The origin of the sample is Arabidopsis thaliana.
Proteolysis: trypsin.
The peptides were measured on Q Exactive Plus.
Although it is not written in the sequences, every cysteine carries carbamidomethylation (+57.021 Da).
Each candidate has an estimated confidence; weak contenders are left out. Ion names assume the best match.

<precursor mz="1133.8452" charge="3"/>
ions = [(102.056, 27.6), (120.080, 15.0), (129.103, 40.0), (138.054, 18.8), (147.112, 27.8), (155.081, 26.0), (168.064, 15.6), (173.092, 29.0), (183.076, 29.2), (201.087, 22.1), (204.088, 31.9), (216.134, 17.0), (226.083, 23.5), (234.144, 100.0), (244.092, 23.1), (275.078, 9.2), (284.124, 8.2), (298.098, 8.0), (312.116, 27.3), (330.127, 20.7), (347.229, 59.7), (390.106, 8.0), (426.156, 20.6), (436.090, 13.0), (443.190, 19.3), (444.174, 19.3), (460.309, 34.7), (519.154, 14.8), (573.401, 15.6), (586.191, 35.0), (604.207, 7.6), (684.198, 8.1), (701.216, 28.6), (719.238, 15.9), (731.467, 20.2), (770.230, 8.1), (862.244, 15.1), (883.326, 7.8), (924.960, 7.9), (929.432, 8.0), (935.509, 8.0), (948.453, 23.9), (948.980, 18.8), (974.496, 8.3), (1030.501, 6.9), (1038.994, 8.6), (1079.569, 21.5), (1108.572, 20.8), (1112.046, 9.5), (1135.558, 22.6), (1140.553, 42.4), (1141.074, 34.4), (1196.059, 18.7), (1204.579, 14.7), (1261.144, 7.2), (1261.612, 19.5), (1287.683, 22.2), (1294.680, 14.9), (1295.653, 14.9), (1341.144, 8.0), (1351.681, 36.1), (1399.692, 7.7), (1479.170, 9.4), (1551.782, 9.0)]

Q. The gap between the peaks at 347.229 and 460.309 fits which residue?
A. Delta = 113.080; match: leucine or isoleucine (L/I) (residue mass 113.084).

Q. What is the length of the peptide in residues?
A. Its length is 32 residues.

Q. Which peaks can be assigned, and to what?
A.
- y1+, 147.112
- y2+, 234.144
- y3+, 347.229
- y4+, 460.309
- y5+, 573.401
- y7+, 731.467
- y9+, 935.509
- y11+, 1079.569
- y14+, 1294.680
- y15+, 1351.681
- y17+, 1551.782
- y19++, 924.960
- y20++, 974.496
- y22++, 1112.046
- y23++, 1140.553
- y24++, 1204.579
- y25++, 1261.144
- y26++, 1341.144
- b2+, 201.087
- b3+, 330.127
- b4+, 444.174
- b5+, 604.207
- b6+, 719.238
- y1-H2O+, 129.103
- y2-H2O+, 216.134
- y15-CH4SO+, 1287.683
- y24-NH3++, 1196.059
- b2-H2O+, 183.076
- b3-H2O+, 312.116
- b4-H2O+, 426.156
- b5-H2O+, 586.191
- b6-H2O+, 701.216
- b7-NH3+, 862.244
- a1+, 102.056
- a2+, 173.092
- internal EN-H2O, 226.083
- internal EN, 244.092
- internal NC, 275.078
- internal CH, 298.098
- internal NCD, 390.106
- F immonium, 120.080

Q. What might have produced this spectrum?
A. EAENCDCLQGFQVCHSLGGGTGSGM[Oxidation]GTLLISK (confidence 99%)